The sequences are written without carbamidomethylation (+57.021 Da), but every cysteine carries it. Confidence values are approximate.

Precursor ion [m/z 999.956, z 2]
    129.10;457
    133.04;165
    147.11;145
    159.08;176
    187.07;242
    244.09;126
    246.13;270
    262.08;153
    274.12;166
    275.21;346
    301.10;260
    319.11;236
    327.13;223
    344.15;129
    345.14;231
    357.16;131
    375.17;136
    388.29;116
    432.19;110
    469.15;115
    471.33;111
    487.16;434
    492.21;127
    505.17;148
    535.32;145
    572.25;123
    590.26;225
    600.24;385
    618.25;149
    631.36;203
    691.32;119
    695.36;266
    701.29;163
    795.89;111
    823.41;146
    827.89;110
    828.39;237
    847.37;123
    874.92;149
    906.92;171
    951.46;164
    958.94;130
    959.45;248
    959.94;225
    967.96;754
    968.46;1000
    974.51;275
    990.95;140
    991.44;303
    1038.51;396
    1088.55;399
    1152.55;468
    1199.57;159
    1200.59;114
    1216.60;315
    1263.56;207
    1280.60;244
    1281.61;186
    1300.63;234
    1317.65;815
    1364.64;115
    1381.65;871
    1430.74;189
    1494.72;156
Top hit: GEGTCITQNSQQCM[+15.9949]LKK - 99%
Modified residues: oxidation on M14 | Formula: C78H135N25O30S3 | Calculated mass: 1997.8969 Da | Backbone bonds with an ion: 15 of 16 | Protein: Acrosomal protein SP-10 (ACRV1, P26436) | Species: Homo sapiens | Measured neutral mass: 1997.897 Da | Residues the ladder does not order: G1-E2
What each peak is: 129.10 (y1-H2O), 133.04 (imm(C(cam))), 147.11 (y1), 159.08 (a2), 187.07 (b2), 244.09 (b3), 246.13 (internal CI-CO), 262.08 (internal TC), 274.12 (internal CI), 275.21 (y2), 301.10 (internal GTC-H2O), 319.11 (internal GTC), 327.13 (b4-H2O), 344.15 (internal TQN), 345.14 (b4), 357.16 (internal TCI-H2O), 375.17 (internal TCI), 388.29 (y3), 432.19 (internal GTCI), 471.33 (y4-CH4SO), 487.16 (b5-H2O), 505.17 (b5), 535.32 (y4), 590.26 (a6), 600.24 (b6-H2O), 618.25 (b6), 631.36 (y5-CH4SO), 691.32 (y11 2+), 695.36 (y5), 701.29 (b7-H2O), 795.89 (y13-CH4SO 2+), 823.41 (y6), 827.89 (y13 2+), 847.37 (b8), 874.92 (y15-CH4SO 2+), 906.92 (y15 2+), 951.46 (y7), 967.96 (p-CH4SO 2+), 968.46 (p-CH4SO 2+ iso1), 974.51 (y8-CH4SO), 990.95 (p-H2O 2+), 991.44 (p-NH3 2+), 1038.51 (y8), 1088.55 (y9-CH4SO), 1152.55 (y9), 1216.60 (y10-CH4SO), 1263.56 (y10-NH3), 1280.60 (y10), 1317.65 (y11-CH4SO), 1364.64 (y11-NH3), 1381.65 (y11), 1430.74 (y12-CH4SO), 1494.72 (y12)

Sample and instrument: Biological source: Homo sapiens. Conditions of this sample: material: sperm; extract: acid-extracted protamines, gel bands of protamine 1 and 2. Proteins were digested with trypsin. Instrument of acquisition: Orbitrap Fusion Lumos.